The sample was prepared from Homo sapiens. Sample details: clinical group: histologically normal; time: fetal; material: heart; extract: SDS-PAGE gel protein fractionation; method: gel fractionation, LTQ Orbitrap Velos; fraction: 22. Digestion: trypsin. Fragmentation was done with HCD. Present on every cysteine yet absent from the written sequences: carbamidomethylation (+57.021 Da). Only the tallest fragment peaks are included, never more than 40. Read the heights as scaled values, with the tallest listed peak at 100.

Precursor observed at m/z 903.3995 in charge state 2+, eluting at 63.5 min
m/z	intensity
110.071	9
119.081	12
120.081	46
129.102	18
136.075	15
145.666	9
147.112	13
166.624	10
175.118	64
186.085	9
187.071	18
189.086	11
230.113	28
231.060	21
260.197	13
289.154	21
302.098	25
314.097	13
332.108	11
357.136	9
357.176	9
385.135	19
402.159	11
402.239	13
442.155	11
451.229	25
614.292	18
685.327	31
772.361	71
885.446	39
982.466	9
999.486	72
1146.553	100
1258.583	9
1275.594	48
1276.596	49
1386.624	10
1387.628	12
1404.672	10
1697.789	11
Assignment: AN[+0.9840]DTQEFNLSAYFER
Reliability: 99%
Modified residues: deamidation on N2
Error: -3.3 ppm
Bonds covered: 11 of 14
Organism: Homo sapiens
Precursor neutral mass: 1804.784 Da
Ions assigned: 1146.553 = y9, 999.486 = y8, 772.361 = y6, 175.118 = y1, 1276.596 = y10+i, 1275.594 = y10, 120.081 = immonium F, 885.446 = y7, 685.327 = y5, 230.113 = internal TQ, 302.098 = b3, 451.229 = y3, 231.060 = internal N[+0.9840]D, 385.135 = b4-H2O, 614.292 = y4, 187.071 = b2, 136.075 = immonium Y, 314.097 = internal N[+0.9840]DT-H2O, 1387.628 = y11-NH3+i, 332.108 = internal N[+0.9840]DT, 1386.624 = y11-NH3, 982.466 = y8-NH3